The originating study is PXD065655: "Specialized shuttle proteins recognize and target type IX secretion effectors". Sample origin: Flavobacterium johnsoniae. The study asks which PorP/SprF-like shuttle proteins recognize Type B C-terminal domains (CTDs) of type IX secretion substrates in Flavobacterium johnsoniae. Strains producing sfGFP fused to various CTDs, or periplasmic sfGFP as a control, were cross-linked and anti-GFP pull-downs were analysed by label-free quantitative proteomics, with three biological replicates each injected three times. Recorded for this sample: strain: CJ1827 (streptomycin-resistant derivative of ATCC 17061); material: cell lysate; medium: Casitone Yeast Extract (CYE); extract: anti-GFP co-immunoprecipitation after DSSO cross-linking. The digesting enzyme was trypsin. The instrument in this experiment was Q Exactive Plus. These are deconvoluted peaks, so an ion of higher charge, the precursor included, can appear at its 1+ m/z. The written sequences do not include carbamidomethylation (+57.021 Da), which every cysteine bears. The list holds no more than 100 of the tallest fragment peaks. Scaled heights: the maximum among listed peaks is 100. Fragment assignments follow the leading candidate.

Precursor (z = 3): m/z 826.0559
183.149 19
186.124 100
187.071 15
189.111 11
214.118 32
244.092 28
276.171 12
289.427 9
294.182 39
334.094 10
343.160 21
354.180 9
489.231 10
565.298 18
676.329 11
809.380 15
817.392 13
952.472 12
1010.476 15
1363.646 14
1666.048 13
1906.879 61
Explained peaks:
294.182,y2+ +FK
565.298,y5+ +GVD
676.329,y6+ +Q[Ammonia-loss]
1906.879,y17+
1010.476,y18++ +I
214.118,b2+ +NV
343.160,b3+ +E
276.171,y2-H2O+
186.124,a2+
187.071,internal GE
244.092,internal EN
Peptide call: NVENINNGLYQAGEHFQ[Ammonia-loss]GVDFK
P(correct): 20%
Other contenders: NVENIN[Ammonia-loss]NGLYQAGEHFQGVDFK - 5%; NVENINN[Ammonia-loss]GLYQAGEHFQGVDFK - 5%; NVENINNGLYQ[Ammonia-loss]AGEHFQGVDFK - 5%